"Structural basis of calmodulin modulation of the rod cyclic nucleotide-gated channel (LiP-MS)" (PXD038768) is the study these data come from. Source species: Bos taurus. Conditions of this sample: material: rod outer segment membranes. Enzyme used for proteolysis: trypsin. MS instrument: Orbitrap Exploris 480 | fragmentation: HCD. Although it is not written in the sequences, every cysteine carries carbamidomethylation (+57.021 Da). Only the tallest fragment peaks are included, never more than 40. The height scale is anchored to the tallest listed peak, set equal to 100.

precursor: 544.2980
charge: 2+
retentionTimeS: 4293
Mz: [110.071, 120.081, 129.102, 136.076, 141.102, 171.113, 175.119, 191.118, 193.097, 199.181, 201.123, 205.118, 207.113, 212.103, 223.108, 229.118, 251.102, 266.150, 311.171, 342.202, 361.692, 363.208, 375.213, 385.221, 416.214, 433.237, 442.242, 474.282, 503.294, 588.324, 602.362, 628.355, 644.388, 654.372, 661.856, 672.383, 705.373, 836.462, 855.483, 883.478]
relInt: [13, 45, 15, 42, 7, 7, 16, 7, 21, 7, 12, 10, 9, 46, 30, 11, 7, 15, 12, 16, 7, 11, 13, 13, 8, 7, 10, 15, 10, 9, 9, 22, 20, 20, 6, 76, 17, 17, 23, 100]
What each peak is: y2 = 205.118; y4 = 416.214; b3 = 375.213; b4 = 474.282; b6 = 672.383; b7^2+ = 385.221; b8 = 883.478; b8^2+ = 442.242; b6-H2O = 654.372; b8-H2O^2+ = 433.237; a2 = 191.118; a6 = 644.388; a8 = 855.483; PN internal = 212.103; PNV internal = 311.171; imm F = 120.081
Putative IDs:
1) AFRVPTPNVS: firm
Mods: none; Calculated mass: 1086.5822 Da; Mass error: -0.7 ppm; Explained intensity: 56%; Backbone bonds with an ion: 5 of 9; Observed mass: 1086.581 Da; Cleavage: one end was not made by the enzyme